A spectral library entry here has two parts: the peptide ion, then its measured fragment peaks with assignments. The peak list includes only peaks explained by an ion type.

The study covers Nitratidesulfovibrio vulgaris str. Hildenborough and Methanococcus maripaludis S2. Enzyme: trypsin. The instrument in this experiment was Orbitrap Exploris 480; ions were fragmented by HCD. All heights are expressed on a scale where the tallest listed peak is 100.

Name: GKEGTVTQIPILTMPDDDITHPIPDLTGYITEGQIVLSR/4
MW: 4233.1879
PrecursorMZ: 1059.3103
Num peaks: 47
104.053 6 immonium M
136.076 48 immonium Y
175.120 8 y1+
183.150 11 IP-CO internal
211.145 12 IP internal
215.140 6 LT internal
230.115 8 TQ internal
231.098 7 TE internal
262.152 20 y2+
324.230 10 IPI internal
375.237 27 y3+
425.279 6 PILT internal
474.306 30 y4+
506.278 6 b10++
558.330 5 y10++
562.823 5 b11++
572.306 9 b6+
587.391 19 y5+
619.364 5 b12++
660.883 16 b13-H2O++
669.885 16 b13++
715.451 13 y6+
726.404 11 b14-H2O++
735.410 7 b14++
772.472 75 y7+
801.412 10 b8+
881.478 5 y16++
896.488 7 b9-H2O+
901.515 43 y8+
914.499 52 b9+
1002.563 100 y9+
1115.648 26 y10+
1124.638 12 b11+
1237.144 15 b23++
1278.703 6 y11+
1335.728 8 y12+
1338.766 7 b13+
1383.218 56 y25++
1399.734 5 b26++
1448.724 6 y26++
1469.818 14 b14+
1470.261 6 b28-NH3++
1470.767 13 b28-NH3++ isotope
1478.764 17 b28++
1499.261 9 y27++
1560.298 13 b29++
1560.795 27 b29++ isotope
Match confidence: very high, 98%

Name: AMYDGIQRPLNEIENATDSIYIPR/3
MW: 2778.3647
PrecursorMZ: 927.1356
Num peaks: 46
104.053 8 immonium M
136.076 50 immonium Y
175.091 55 a2+
175.119 10 y1+
203.086 37 b2+
244.095 11 NE internal
255.146 7 y2-NH3+
272.173 75 y2+
279.099 8 YD internal
357.180 9 LNE internal
366.151 8 b3+
385.258 23 y3+
454.231 11 PLNE internal
481.177 9 b4+
538.198 8 b5+
548.322 51 y4+
623.289 10 a6+
651.282 10 b6+
661.407 18 y5+
694.839 33 b12++
748.440 57 y6+
751.377 7 b13++
863.466 56 y7+
872.927 7 b15++
935.445 42 b8+
964.514 100 y8+
1001.030 16 y17++
1035.552 38 y9+
1056.550 15 y18-NH3++
1065.063 29 y18++
1121.601 10 y19++
1132.580 9 y10-NH3+
1141.601 15 y20-NH3++
1145.583 14 b10+
1149.599 52 y10+
1198.620 6 y21-H2O++
1199.116 14 y21-NH3++
1207.628 40 y21++
1259.630 9 b11+
1260.627 15 y11-H2O+
1278.637 50 y11+
1289.163 40 y22++
1388.675 22 b12+
1391.717 9 y12+
1501.749 12 b13+
1630.803 7 b14+
Match confidence: very high, 99%